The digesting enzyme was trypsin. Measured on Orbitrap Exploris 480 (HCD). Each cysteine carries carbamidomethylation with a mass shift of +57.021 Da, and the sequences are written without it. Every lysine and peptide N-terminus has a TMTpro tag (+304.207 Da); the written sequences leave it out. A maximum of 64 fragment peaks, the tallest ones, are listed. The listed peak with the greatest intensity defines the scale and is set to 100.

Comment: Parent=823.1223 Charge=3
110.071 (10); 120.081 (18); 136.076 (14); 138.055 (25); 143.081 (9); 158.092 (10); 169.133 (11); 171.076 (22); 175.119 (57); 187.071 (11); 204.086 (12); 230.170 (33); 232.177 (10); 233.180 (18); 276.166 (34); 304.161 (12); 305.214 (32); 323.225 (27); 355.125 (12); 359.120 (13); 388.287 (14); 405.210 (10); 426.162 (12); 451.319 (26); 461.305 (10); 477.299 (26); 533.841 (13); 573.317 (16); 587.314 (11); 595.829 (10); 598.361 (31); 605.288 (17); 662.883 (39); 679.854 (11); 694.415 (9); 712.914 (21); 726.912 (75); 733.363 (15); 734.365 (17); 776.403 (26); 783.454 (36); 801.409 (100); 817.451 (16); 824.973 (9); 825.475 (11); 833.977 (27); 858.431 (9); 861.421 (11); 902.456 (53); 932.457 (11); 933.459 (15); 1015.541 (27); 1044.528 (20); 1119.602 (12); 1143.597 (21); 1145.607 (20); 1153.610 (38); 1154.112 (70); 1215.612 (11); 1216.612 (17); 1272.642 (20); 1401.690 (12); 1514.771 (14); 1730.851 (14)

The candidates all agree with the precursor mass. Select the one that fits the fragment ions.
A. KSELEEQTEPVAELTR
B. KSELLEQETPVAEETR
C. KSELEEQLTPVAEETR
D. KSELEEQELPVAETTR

Option C, KSELEEQLTPVAEETR. The counts of b and y ions that match are 13 for A, 13 for B, 19 for C and 13 for D.

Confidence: high
Ions assigned: 801.409: y7+ | 726.912: b7++ | 175.119: y1+ | 902.456: y8+ | 662.883: b6++ | 783.454: b8++ | 276.166: y2+ | 305.214: whole tag | 598.361: b5++ | 1015.541: y9+ | 833.977: b9++ | 477.299: b3++ | 1143.597: y10+ | 1272.642: y11+ | 605.288: y5+ | 817.451: precursor-NH3+++ | 1514.771: y13+ | 1730.851: y15+ | 533.841: b4++ | 1401.690: y12+ | 825.475: b9-H2O++ isotope | 405.210: y3+ | 158.092: y1-NH3+ | 824.973: b9-H2O++